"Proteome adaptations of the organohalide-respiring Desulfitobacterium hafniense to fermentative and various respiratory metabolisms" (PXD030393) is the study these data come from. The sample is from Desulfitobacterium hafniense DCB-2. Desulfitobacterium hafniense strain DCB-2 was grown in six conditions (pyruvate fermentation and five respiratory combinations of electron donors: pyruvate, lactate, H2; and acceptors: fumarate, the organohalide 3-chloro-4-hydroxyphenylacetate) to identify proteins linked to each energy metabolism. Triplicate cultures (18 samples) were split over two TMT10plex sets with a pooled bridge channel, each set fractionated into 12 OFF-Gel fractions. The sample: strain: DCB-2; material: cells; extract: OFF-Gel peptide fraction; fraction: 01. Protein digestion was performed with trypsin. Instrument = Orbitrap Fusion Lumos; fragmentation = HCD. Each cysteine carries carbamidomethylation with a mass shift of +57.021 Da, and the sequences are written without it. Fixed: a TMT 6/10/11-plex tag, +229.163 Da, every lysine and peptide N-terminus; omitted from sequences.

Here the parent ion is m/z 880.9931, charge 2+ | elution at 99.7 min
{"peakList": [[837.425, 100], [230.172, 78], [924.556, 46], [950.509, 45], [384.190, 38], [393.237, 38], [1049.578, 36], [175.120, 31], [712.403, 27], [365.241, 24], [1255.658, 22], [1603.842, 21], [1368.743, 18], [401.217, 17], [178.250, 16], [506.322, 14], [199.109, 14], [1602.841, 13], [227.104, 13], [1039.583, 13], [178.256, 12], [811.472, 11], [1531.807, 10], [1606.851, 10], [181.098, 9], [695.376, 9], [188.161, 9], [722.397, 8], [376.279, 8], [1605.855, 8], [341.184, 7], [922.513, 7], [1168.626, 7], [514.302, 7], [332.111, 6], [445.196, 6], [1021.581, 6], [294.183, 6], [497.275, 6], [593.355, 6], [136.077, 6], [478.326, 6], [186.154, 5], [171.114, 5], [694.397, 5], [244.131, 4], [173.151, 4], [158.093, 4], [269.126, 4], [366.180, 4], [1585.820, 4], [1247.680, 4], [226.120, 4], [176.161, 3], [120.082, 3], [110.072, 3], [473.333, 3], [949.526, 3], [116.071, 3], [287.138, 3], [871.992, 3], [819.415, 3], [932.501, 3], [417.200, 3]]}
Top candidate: YLSEDIVPTLPER (prob. 99%)
PTMs: only the fixed ones | Calculated mass: 1759.9559 Da | Bonds covered: 10 of 12 | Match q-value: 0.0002 | From protein: DNA topoisomerase 3 (topB, B8FZ29) | Position in protein: 317-329 | Species: Desulfitobacterium hafniense | Observed mass: 1759.972 Da
Interpreted peaks:
imm. Y	136.077
y1-NH3	158.093
int. PT-CO	171.114
y1	175.120
int. PT-H2O	181.098
int. PT	199.109
int. PE	227.104
intact tag	230.172
y2-NH3	287.138
int. SED	332.111
a1	365.241
y3-NH3	384.190
b1	393.237
y3	401.217
int. LSED	445.196
a2	478.326
y4-NH3	497.275
b2	506.322
y4	514.302
b3	593.355
y6-H2O	694.397
y6-NH3	695.376
y6	712.403
b4	722.397
y7	811.472
b5-H2O	819.415
b5	837.425
precursor-H2O++	871.992
a6	922.513
y8	924.556
b6-H2O	932.501
b6	950.509
y9-H2O	1021.581
y9	1039.583
b7	1049.578
y10	1168.626
b9	1247.680
y11	1255.658
y12	1368.743